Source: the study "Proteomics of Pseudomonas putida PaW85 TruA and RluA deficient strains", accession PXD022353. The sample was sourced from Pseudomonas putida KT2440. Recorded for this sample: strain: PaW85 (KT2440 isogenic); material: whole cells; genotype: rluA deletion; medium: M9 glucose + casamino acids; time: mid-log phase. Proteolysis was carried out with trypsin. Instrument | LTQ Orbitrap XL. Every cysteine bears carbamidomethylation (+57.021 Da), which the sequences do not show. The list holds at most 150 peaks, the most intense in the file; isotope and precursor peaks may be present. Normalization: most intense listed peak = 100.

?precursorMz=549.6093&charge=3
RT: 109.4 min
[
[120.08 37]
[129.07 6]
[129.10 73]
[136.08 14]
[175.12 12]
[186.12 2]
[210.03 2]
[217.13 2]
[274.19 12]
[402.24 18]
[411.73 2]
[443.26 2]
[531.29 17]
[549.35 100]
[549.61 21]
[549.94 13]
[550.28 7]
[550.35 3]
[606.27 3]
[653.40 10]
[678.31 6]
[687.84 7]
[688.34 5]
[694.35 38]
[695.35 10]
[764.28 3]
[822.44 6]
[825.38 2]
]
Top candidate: SGKEEFFKYEGGLR
Estimated confidence: 0.99
Intensity explained: 50%; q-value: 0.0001; Precursor neutral mass: 1645.806 Da; Order taken from the database: S1-K3, E4-F6, G11-L13
Interpreted peaks: 175.12 -> y1, 402.24 -> y4, 531.29 -> y5, 694.35 -> y6, 822.44 -> y7, 411.73 -> y7²⁺, 687.84 -> y11²⁺, 678.31 -> b6, 825.38 -> b7, 549.61 -> prec³⁺, 186.12 -> internal GK, 120.08 -> immonium F, 136.08 -> immonium Y, 549.94 -> prec³⁺ iso1, 550.28 -> prec³⁺ iso2, 688.34 -> y11²⁺ iso1, 695.35 -> y6 iso1